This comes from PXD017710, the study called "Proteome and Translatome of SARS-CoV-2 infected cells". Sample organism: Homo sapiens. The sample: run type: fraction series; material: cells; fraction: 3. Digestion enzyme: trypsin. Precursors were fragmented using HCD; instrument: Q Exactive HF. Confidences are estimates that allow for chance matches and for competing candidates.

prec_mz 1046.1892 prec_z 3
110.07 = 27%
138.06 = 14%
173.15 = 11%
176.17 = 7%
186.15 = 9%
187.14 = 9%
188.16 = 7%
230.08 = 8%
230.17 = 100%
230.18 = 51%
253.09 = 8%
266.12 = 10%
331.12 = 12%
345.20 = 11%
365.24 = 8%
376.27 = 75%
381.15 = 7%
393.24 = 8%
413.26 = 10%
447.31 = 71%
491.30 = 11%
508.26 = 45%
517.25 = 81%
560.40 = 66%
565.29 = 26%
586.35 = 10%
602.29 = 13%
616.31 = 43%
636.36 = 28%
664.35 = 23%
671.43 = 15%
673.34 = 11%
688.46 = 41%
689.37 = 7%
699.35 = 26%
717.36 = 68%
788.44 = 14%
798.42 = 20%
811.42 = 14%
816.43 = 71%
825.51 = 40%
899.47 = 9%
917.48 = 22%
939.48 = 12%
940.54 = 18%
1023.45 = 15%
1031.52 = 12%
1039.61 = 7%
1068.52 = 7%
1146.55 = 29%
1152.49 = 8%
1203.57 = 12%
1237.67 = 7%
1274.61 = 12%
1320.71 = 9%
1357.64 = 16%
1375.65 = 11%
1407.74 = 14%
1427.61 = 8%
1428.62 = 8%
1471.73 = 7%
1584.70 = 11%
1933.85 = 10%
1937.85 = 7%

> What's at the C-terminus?
K (lysine).

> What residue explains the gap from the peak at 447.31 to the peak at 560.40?
Observed 113.09, residue mass 113.08, matched to leucine or isoleucine (L/I).

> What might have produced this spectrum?
[+229.1629]-DGDVTVTNDGATILSM[+15.9949]M[+15.9949]DVDHQIAK[+229.1629] [0.99]

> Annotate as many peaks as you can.
imm(H) 110.07, int(ND) 230.08, intact tag 230.17, int(DH) 253.09, int(HQ) 266.12, int(TND) 331.12, b1 345.20, y1 376.27, int(DHQ) 381.15, y5^2+ 413.26, y2 447.31, b3 517.25, y3 560.40, b4 616.31, y4-NH3 671.43, y4 688.46, a5 689.37, b5-H2O 699.35, b5 717.36, a6 788.44, b6-H2O 798.42, b6 816.43, y5 825.51, b7-H2O 899.47, b7 917.48, y6 940.54, b8 1031.52, y7 1039.61, b9 1146.55, b10 1203.57, y9-CH4SO 1237.67, b11 1274.61, b12-H2O 1357.64, b12 1375.65, y11-CH4SO 1471.73